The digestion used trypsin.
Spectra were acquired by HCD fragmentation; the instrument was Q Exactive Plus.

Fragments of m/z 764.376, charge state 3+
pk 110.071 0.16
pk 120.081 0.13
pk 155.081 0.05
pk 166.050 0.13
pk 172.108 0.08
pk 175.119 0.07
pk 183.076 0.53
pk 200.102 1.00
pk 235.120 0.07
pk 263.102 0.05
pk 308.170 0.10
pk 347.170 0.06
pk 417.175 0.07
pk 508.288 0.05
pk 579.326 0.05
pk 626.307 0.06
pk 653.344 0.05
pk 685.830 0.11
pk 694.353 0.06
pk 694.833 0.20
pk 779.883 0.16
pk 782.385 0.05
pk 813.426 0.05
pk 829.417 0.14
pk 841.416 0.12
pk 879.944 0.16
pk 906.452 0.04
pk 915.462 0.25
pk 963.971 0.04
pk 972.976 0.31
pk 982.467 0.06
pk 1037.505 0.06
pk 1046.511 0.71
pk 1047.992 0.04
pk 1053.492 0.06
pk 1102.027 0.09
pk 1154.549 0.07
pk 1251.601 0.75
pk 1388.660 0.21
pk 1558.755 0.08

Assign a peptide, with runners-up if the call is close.
AQFDATVGIHPTAAEEFVTMR 0.99

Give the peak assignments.
y1 at 175.119, y5 at 653.344, y6 at 782.385, y8 at 982.467, y9 at 1053.492, y10 at 1154.549, y11 at 1251.601, y11^2 at 626.307, y12 at 1388.660, y12^2 at 694.833, y14 at 1558.755, y14^2 at 779.883, y15^2 at 829.417, y16^2 at 879.944, y17^2 at 915.462, y18^2 at 972.976, y19^2 at 1046.511, b2 at 200.102, b3 at 347.170, y12-18^2 at 685.830, y17-18^2 at 906.452, y18-18^2 at 963.971, y19-18^2 at 1037.505, y20-17^2 at 1102.027, b2-17 at 183.076, a2 at 172.108, HP internal at 235.120, FD internal at 263.102, GIH internal at 308.170, immonium H at 110.071, immonium F at 120.081

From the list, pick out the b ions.
b2 and b3.

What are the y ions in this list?
y1, y5, y6, y8, y9, y10, y11, y12, y14, y15, y16, y17, y18 and y19.

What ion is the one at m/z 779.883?
m/z: 779.883 | Ion: y14^2 | Description: the last 14 residues (GIHPTAAEEFVTMR), charge 2+